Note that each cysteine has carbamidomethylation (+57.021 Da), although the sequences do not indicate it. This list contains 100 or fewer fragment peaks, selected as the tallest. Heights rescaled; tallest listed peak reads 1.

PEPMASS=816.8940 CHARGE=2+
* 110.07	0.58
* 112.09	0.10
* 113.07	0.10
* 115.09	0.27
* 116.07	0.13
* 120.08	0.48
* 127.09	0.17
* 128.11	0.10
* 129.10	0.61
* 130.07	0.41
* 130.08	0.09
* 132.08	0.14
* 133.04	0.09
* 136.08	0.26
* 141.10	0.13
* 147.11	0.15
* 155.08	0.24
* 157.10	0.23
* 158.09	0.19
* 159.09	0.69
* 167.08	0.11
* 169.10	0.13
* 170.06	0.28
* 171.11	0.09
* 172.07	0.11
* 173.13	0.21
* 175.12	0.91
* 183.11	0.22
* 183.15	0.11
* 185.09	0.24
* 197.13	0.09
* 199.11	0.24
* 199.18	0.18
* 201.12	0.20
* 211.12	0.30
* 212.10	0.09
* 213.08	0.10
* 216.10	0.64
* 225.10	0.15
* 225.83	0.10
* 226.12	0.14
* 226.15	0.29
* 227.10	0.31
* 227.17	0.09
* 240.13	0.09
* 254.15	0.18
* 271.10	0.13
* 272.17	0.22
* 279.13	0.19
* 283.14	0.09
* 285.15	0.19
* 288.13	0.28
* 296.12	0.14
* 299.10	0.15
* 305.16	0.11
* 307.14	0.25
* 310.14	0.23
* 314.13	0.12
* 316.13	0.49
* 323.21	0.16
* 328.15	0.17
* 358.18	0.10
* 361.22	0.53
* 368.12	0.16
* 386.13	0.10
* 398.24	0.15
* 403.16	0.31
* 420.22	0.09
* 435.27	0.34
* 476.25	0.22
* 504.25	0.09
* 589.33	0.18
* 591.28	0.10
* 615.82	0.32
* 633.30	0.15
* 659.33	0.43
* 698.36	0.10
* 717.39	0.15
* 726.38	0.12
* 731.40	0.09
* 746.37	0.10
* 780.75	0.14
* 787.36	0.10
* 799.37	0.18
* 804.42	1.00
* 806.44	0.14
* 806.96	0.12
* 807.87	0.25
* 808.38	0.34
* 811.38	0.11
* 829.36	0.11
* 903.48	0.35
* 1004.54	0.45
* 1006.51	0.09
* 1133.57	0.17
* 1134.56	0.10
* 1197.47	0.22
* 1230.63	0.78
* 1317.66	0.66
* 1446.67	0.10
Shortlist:
1. WESPETVSQLDSVR [0.99]
Calculated monoisotopic mass: 1631.7791 Da
Error: -3.5 ppm
Intensity explained: 41%
Backbone bonds with an ion: 11 of 13
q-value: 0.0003
Protein's organism: Homo sapiens
Peak assignments: Imm-R-17 112.09; y1-17 158.09; Imm-W 159.09; y1 175.12; a2 288.13; internal ESP-18 296.12; internal PET-18 310.14; internal ESP 314.13; b2 316.13; internal PET 328.15; y3 361.22; b3 403.16; y4 476.25; y5 589.33; y11^2 615.82; y12^2 659.33; y6 717.39; y7 804.42; parent-17^2 808.38; b7 829.36; y8 903.48; y9 1004.54; y10 1133.57; y11 1230.63; y12 1317.66

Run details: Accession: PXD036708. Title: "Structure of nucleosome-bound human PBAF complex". Organism of origin: Homo sapiens. PBAF (expressed in Expi293F cells) mixed 1:1 with acetylated nucleosome plus ADP-BeF3, cross-linked with DSS, acetone precipitated, reduced, alkylated, trypsin digested, C18 desalted; EASY-nLC, Q Exactive DDA, pLink2 analysis. Conditions of this sample: strain: Expi293F; material: purified recombinant PBAF complex bound to acetylated nucleosome; treatment: DSS cross-linking with ADP-BeF3. The sample was digested using trypsin. MS2 spectra: HCD, acquired on Q Exactive.